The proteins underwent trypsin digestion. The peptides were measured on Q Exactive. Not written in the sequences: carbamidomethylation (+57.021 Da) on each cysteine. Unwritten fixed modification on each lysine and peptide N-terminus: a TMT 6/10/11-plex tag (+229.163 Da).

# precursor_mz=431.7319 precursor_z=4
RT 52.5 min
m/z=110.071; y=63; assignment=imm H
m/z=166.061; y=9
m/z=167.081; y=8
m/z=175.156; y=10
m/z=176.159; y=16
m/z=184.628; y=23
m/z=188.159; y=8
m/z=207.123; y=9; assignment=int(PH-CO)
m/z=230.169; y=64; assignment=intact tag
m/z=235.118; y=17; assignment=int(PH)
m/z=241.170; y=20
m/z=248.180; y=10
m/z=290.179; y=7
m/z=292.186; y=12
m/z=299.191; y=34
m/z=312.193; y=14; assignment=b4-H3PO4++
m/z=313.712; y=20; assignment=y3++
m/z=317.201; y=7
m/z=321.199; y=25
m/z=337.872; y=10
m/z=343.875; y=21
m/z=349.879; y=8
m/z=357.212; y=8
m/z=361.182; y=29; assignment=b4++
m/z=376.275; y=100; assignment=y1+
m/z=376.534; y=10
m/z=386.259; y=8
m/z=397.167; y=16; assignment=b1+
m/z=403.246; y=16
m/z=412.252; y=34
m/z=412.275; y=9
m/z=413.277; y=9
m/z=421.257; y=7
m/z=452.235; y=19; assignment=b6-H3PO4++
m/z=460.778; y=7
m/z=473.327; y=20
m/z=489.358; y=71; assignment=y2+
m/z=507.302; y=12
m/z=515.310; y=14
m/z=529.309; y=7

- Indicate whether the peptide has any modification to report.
  Modified: yes (phosphorylation on S1 and phosphorylation on S6).

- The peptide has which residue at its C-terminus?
  Lysine [K].

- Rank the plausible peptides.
  S(ph)PARIS(ph)PHIK (prob. 99%)

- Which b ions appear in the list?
  b1 and b4.